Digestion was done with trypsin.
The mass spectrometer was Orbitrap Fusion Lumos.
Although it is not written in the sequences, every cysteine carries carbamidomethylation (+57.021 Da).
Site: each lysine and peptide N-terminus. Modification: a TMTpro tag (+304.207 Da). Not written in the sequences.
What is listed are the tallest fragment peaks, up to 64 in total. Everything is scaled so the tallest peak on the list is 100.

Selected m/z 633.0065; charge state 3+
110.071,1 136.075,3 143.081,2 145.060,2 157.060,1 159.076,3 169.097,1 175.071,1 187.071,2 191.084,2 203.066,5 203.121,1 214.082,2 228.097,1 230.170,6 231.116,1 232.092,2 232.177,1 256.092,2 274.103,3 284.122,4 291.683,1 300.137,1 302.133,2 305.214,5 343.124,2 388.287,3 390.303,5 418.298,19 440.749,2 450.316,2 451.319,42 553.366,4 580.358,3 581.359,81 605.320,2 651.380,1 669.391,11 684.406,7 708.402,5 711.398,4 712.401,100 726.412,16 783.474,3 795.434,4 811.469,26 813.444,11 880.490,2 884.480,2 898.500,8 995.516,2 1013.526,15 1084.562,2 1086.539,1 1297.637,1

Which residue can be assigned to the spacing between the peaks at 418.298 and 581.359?
The match is tyrosine (Y): gap 163.061, residue mass 163.063.

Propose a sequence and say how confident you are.
1. LYMVSDASGSMK | firm

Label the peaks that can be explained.
b3 = 712.40, b2 = 581.36, y1 = 451.32, b4 = 811.47, b1 = 418.30, y4 = 726.41, b6 = 1013.53, y3 = 669.39, y5 = 813.44, b5 = 898.50, a3 = 684.41, y4-H2O = 708.40, cleaved tag = 305.21, int. SD = 203.07, a1 = 390.30, int. VSD-H2O = 284.12, a2 = 553.37, y5-H2O = 795.43, a4 = 783.47, int. AS = 159.08, int. SDA = 274.10, imm. Y = 136.08, b7 = 1084.56, b6-H2O = 995.52, b5-H2O = 880.49, int. SGS = 232.09, int. SG = 145.06, int. VSD = 302.13, int. SDA-H2O = 256.09, y6 = 884.48, int. DA = 187.07, int. SGS-H2O = 214.08, int. MV-CO = 203.12, y3-H2O = 651.38, y2++ = 291.68, int. SD-CO = 175.07, b10-H2O = 1297.64, y8 = 1086.54, int. MV = 231.12

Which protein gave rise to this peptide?
Scinderin (Scin, Q60604), residues 251 to 262.

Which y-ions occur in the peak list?
y1, y2, y3, y4, y5, y6 and y8.

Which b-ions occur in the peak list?
b1, b2, b3, b4, b5, b6 and b7.

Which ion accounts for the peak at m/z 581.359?
The annotation at m/z 581.359 is b2, which stands for the first 2 residues (LY), charge 1+.